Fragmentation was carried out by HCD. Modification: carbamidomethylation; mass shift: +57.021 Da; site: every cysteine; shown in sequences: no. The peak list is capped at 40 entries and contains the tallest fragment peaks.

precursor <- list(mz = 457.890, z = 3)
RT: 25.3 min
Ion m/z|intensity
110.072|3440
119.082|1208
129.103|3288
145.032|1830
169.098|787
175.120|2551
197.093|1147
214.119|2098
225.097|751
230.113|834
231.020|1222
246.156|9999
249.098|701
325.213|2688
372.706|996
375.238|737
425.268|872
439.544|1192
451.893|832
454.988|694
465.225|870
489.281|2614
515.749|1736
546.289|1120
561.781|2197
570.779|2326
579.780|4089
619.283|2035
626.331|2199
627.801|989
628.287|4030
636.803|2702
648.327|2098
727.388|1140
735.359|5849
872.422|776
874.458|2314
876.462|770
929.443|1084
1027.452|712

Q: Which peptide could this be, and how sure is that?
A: VNGATGHSSSLDAR
Est. probability: 99%

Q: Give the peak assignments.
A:
ion	m/z
Imm-H	110.07
y1	175.12
b2-NH3	197.09
b2	214.12
internal-HS	225.10
internal-GAT	230.11
y2	246.16
precursor-H2O³⁺	451.89
y9²⁺	465.23
y10²⁺	515.75
y12-H2O²⁺	570.78
y12²⁺	579.78
y13-H2O²⁺	627.80
y13-NH3²⁺	628.29
y13²⁺	636.80
y6	648.33
y7	735.36
y8	872.42
y9	929.44

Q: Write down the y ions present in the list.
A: y1, y2, y6, y7, y8, y9, y10, y12 and y13.

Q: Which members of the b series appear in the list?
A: b2.

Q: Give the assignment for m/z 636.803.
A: The identity of the m/z 636.803 peak is y13²⁺: the last 13 residues (NGATGHSSSLDAR), charge 2+.